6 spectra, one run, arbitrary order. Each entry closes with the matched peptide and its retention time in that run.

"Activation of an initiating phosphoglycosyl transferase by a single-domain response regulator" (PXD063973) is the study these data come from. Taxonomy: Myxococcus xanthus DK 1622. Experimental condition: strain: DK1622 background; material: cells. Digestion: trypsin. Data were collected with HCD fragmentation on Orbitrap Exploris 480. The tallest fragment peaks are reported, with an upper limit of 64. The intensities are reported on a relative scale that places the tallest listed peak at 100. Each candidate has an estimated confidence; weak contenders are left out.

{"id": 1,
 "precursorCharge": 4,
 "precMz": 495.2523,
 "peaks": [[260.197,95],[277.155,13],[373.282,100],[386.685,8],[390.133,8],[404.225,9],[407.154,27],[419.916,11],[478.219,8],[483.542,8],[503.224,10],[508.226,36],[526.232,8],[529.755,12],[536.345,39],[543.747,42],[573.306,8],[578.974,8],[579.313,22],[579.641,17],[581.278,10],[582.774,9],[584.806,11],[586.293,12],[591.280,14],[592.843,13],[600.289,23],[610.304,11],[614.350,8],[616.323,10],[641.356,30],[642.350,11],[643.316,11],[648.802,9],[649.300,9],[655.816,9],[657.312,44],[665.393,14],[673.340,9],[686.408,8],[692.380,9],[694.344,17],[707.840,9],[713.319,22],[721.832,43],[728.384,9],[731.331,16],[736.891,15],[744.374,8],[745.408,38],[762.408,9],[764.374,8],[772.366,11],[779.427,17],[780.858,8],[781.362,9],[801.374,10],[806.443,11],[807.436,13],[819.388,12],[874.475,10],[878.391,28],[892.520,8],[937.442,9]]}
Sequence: DQYVKDEHALNEYLLK, confident, 99%
Peak identities: 373.282 [y3], 260.197 [y2], 657.312 [b11++], 721.832 [b12++], 543.747 [b9++], 536.345 [y4], 508.226 [b8++], 878.391 [b7], 407.154 [b3], 600.289 [b10++], 713.319 [b12-NH3++], 779.427 [y6], 731.331 [b6-H2O], 736.891 [y12++], 665.393 [y5], 591.280 [b10-H2O++], 277.155 [int. YL], 762.408 [y6-NH3], 649.300 [b11-NH3++ M+1], 728.384 [y12-NH3++], 648.802 [b11-NH3++], 390.133 [b3-NH3], 892.520 [y7], 578.974 [y14+++]
tR = 23.8 min

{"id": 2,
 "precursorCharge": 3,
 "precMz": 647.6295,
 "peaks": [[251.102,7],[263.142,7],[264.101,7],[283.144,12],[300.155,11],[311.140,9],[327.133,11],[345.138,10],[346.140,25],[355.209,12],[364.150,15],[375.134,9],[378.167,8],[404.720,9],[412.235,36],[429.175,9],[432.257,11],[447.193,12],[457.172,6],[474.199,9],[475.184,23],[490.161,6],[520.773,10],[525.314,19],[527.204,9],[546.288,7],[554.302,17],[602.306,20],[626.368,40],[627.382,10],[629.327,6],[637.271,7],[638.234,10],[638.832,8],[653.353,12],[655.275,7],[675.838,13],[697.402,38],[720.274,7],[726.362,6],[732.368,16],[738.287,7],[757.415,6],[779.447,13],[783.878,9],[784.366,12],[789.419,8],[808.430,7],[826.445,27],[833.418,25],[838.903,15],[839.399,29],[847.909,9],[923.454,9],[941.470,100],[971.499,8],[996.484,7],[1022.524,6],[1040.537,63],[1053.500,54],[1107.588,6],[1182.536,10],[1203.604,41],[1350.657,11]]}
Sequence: DMQDTFYVDEATLGHAK, confident, 99%
Peak identities: 941.470 [y9], 1040.537 [y10], 1203.604 [y11], 626.368 [y6], 697.402 [y7], 412.235 [y4], 839.399 [y15-NH3++], 826.445 [y8], 346.140 [int. DTF-H2O], 602.306 [y11++], 525.314 [y5], 838.903 [y15-H2O++], 364.150 [int. DTF], 675.838 [y12++], 283.144 [int. FY-CO], 355.209 [y3], 327.133 [int. QDT-H2O], 1350.657 [y12], 345.138 [int. QDT], 520.773 [y10++], 783.878 [y14++], 923.454 [y9-H2O], 404.720 [y8-H2O++], 847.909 [y15++], 375.134 [b3], 311.140 [int. FY], 378.167 [int. YVD], 263.142 [int. YV], 808.430 [y8-H2O], 720.274 [b6-H2O], 738.287 [b6], 726.362 [y13++], 1022.524 [y10-H2O], 490.161 [b4]
tR = 25.8 min

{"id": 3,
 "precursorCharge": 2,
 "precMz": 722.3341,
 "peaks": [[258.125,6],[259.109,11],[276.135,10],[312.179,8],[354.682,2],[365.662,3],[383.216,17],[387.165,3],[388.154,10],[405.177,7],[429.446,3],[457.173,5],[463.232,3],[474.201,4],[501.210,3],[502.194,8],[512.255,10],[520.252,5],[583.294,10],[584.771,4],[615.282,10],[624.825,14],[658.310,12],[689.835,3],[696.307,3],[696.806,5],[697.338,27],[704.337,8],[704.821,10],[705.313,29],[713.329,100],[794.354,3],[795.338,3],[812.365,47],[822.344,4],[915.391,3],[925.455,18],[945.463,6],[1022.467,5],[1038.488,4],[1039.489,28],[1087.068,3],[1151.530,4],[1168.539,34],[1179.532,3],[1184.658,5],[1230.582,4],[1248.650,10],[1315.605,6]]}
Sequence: QFENLDNAEAHR, confident, 99%
Peak identities: 713.329 [parent-H2O++], 812.365 [y7], 1168.539 [y10], 1039.489 [y9], 697.338 [y6], 925.455 [y8], 383.216 [y3], 658.310 [y11++], 259.109 [b2-NH3], 512.255 [y4], 615.282 [b5-NH3], 583.294 [y5], 276.135 [b2], 388.154 [b3-NH3], 502.194 [b4-NH3], 312.179 [y2], 405.177 [b3], 258.125 [b2-H2O], 1315.605 [y11], 520.252 [y9++], 1022.467 [y9-NH3], 584.771 [y10++], 501.210 [b4-H2O], 915.391 [b8-NH3], 463.232 [y8++], 387.165 [b3-H2O], 794.354 [y7-H2O], 795.338 [y7-NH3]
tR = 14.1 min

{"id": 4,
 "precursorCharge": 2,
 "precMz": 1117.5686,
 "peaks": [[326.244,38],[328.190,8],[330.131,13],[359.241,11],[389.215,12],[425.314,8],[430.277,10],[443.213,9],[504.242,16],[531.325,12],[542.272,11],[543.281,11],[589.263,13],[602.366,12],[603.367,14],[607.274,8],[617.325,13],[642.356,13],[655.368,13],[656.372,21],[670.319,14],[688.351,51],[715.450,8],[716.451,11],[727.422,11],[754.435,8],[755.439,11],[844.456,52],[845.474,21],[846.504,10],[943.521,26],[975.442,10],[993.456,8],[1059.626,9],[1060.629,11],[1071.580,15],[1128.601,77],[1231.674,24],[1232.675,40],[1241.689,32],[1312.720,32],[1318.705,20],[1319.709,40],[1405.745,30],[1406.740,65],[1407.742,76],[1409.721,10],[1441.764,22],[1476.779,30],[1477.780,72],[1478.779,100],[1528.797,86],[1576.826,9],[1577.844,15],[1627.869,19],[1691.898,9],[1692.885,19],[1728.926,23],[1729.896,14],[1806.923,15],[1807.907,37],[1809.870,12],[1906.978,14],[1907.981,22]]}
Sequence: GFETATVSEALGQVGVALDVDR, confident, 99%
Peak identities: 1528.797 [y15], 1128.601 [y11], 844.456 [y8], 1241.689 [y12], 1312.720 [y13], 943.521 [y9], 1728.926 [y17], 1441.764 [y14], 1627.869 [y16], 504.242 [y4], 1071.580 [y10], 589.263 [b6-H2O], 617.325 [y5], 330.131 [int. DVD], 389.215 [y3], 975.442 [b10-H2O], 443.213 [int. LDVD], 993.456 [b10], 607.274 [b6]
tR = 38.3 min

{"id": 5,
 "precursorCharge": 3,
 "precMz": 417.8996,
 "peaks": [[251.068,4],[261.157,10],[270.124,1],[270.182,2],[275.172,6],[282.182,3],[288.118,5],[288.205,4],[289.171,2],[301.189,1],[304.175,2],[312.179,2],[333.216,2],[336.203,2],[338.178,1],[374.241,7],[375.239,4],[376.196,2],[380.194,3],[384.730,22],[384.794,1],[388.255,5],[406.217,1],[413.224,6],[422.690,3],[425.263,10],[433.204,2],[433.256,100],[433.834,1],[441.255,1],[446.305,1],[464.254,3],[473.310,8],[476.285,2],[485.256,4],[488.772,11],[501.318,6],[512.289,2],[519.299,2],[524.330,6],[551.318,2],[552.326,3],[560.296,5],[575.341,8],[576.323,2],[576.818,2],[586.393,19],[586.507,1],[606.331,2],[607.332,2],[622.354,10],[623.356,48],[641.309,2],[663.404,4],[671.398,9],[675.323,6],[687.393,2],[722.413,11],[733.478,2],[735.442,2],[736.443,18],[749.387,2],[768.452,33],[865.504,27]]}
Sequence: VSAEPPFVHLR, confident, 99%
Peak identities: 433.256 [y7++], 768.452 [y6], 865.504 [y7], 384.730 [y6++], 488.772 [y8-H2O++], 425.263 [y3], 671.398 [y5], 524.330 [y4], 288.118 [int. SAE], 288.205 [y2], 336.203 [y5++], 576.818 [y10++]
tR = 23.3 min

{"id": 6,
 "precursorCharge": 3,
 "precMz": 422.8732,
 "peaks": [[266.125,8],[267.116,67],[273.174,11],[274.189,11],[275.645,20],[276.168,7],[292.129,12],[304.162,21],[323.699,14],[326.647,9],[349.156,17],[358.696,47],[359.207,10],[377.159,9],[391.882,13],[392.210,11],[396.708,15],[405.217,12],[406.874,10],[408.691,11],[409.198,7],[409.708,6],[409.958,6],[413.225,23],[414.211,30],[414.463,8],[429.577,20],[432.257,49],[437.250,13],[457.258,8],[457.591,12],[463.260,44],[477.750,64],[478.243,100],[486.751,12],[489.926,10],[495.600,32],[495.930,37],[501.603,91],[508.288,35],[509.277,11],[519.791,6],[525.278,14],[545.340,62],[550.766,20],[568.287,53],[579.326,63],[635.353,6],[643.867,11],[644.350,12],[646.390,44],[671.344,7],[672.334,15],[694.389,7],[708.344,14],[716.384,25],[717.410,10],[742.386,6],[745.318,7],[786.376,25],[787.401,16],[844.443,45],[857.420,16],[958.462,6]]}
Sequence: MYQGAHAAYVR, confident, 99%
Peak identities: 478.243 [y9-NH3++], 267.116 [a2], 579.326 [y5], 568.287 [y10++], 358.696 [y6++], 844.443 [y8], 508.288 [y4], 414.211 [y8-NH3++], 716.384 [y6], 437.250 [y3], 405.217 [int. AAYV], 486.751 [y9++], 274.189 [y2], 266.125 [int. GAH]
Likely co-fragmented peptide: DADTLRGENATLKER, 4+, precursor 422.97. Ions: 304.162 [y2], 432.257 [y3], 545.340 [y4], 646.390 [y5], 672.334 [b6]
tR = 12.2 min